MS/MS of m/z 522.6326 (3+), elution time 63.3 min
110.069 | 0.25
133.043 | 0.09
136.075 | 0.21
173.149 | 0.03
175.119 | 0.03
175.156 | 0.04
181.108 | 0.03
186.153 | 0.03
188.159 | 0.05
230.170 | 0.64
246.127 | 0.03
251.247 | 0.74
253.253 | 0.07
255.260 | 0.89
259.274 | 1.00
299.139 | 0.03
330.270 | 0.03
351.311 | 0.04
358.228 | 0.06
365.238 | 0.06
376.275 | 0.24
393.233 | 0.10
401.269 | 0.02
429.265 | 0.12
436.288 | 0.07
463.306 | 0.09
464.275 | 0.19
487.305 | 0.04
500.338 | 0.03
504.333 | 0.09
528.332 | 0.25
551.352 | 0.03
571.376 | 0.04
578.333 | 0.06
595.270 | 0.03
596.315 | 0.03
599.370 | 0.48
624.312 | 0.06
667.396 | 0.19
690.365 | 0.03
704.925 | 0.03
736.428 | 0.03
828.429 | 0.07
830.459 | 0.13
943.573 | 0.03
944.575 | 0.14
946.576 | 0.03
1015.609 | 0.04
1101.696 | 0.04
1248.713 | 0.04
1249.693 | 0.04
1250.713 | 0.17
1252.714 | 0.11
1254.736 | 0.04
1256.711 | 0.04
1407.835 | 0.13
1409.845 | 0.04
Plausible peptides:
  [TMT6plex]-QAVAHYYQK[TMT6plex]: 99%
Monoisotopic mass: 1564.8768 Da | Bonds covered: 8 of 8 | Taxon: Mytilus galloprovincialis | Precursor neutral mass: 1564.876 Da
Peak labels: [(136.075, "imm Y"), (230.170, "tag ion"), (358.228, "b1"), (376.275, "y1"), (401.269, "a2"), (429.265, "b2"), (487.305, "y2-NH3"), (500.338, "a3"), (504.333, "y2"), (528.332, "b3"), (571.376, "a4"), (596.315, "y8-NH3^2"), (599.370, "b4"), (667.396, "y3"), (736.428, "b5"), (830.459, "y4")]

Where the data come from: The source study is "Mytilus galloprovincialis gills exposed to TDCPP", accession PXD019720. The origin of the sample is Mytilus galloprovincialis. The sample: run type: fraction series; material: gills; mixed conditions: control, solvent control (acetone) and TDCPP 10 µg/L at 7 and 28 days; extract: high pH reversed-phase peptide fraction; fraction: fraction 5. Cleavage enzyme: trypsin. Acquisition was done on LTQ Orbitrap Elite.